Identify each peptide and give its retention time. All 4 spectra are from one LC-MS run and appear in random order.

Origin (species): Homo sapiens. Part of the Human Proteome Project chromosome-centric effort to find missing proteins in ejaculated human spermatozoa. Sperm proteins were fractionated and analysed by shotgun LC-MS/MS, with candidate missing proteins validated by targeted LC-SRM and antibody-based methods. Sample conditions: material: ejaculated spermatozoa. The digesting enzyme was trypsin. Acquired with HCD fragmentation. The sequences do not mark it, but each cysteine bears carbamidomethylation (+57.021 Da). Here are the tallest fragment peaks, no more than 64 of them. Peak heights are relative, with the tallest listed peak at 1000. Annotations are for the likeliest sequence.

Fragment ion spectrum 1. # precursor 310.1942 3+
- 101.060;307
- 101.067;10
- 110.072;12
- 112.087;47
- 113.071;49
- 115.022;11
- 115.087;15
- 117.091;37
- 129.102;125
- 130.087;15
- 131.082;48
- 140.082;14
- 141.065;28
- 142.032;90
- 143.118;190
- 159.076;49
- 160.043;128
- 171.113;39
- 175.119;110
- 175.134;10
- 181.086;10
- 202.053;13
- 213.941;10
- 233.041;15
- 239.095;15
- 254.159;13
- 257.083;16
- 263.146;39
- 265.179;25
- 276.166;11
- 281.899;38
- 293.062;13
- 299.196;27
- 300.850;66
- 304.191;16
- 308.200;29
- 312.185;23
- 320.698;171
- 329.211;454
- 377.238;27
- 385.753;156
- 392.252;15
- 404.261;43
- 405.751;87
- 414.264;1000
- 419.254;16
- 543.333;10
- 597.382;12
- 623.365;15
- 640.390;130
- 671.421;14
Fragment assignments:
175.119  y1
276.166  y2
404.261  y3
329.211  y5++
385.753  y6++
414.264  y7++
159.076  b2
543.333  y4-NH3
640.390  y5-NH3
320.698  y5-NH3++
377.238  y6-NH3++
405.751  y7-NH3++
141.065  b2-H2O
254.159  b5-H2O++
131.082  a2
304.191  parent-H2O+++
143.118  GL-CO internal
171.113  GL internal
112.087  imm. R-NH3
Suggested sequence: TGLPRKTR (0.99)
Retention time: 8.8 min

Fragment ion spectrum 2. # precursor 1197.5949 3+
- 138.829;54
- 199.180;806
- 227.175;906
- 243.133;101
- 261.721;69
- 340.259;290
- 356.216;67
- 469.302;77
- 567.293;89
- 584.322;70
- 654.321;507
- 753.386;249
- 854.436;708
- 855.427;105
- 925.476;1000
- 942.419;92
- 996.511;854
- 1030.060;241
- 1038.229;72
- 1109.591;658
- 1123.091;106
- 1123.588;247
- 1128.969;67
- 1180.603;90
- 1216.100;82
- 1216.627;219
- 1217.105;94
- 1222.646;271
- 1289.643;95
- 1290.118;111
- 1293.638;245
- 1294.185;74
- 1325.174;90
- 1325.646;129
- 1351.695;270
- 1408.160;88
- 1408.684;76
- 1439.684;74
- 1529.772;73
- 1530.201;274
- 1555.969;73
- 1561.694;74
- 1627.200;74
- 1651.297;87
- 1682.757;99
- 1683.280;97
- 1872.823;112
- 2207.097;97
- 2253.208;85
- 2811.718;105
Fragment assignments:
567.293  y5
654.321  y6
753.386  y7
854.436  y8
925.476  y9
996.511  y10
1109.591  y11
1351.695  y13
1030.060  y21++
1123.091  y23++
1180.603  y24++
1289.643  y26++
1325.174  y27++
1439.684  y29++
227.175  b2
340.259  b3
469.302  b4
584.322  b5
199.180  a2
243.133  LE internal
356.216  ILE internal
1123.588  y23++ 13C
Suggested sequence: IILEDENDAM[+15.9949]ADADRLAGPAAAELLAATVSTGFSR (0.99)
Retention time: 55.5 min

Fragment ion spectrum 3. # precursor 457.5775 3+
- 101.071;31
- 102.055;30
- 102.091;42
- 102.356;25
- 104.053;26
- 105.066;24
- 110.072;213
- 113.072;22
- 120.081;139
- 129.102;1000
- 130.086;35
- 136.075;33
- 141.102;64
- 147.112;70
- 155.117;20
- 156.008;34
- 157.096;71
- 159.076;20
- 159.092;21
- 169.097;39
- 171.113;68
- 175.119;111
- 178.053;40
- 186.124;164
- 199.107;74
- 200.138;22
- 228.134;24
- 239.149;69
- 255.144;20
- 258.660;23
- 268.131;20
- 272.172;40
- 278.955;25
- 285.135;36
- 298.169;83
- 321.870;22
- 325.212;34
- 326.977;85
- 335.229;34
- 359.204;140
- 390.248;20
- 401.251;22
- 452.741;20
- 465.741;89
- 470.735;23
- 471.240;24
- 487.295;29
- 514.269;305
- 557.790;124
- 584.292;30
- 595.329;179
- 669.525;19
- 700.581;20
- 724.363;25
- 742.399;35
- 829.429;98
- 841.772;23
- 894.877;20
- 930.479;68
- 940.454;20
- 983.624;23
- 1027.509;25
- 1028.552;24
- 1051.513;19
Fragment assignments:
175.119  y1
272.172  y2
359.204  y3
595.329  y5
298.169  y5++
742.399  y6
829.429  y7
930.479  y8
465.741  y8++
514.269  y9++
557.790  y10++
186.124  b2
255.144  y2-NH3
169.097  b2-NH3
239.149  b3-H2O
120.081  b3-H2O++
159.076  AS internal
171.113  PT-CO internal
199.107  PT internal
200.138  KA internal
285.135  FH internal
110.072  imm. H
Suggested sequence: GKASPTSFHVSPR (0.99)
Retention time: 12.8 min

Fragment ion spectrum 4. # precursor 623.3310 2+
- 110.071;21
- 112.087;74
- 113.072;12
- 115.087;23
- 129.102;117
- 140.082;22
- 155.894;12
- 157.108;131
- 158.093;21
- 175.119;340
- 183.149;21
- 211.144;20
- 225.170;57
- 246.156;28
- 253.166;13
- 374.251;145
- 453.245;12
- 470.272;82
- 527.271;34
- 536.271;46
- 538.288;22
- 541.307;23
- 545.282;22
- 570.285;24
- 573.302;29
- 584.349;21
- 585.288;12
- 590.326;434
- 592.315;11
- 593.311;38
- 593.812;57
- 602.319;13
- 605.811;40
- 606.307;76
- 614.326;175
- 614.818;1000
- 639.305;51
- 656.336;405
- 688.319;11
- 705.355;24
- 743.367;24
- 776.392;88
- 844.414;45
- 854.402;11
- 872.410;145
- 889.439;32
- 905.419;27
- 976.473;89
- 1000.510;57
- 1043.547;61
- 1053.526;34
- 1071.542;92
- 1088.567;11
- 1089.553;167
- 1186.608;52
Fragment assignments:
175.119  y1
246.156  y2
374.251  y3
590.326  y5
705.355  y6
776.392  y7
976.473  y9
1089.553  y10
545.282  y10++
470.272  b4
541.307  b5
656.336  b6
743.367  b7
872.410  b8
1000.510  b9
1071.542  b10
536.271  b10++
157.108  y1-H2O
158.093  y1-NH3
573.302  y5-NH3
253.166  b2-NH3
453.245  b4-NH3
639.305  b6-NH3
854.402  b8-H2O
1053.526  b10-H2O
527.271  b10-H2O++
844.414  a8
1043.547  a10
614.326  parent-H2O++
614.818  parent-NH3++
112.087  imm. R-NH3
Suggested sequence: RLAEADSEKAR (0.99)
Retention time: 6.4 min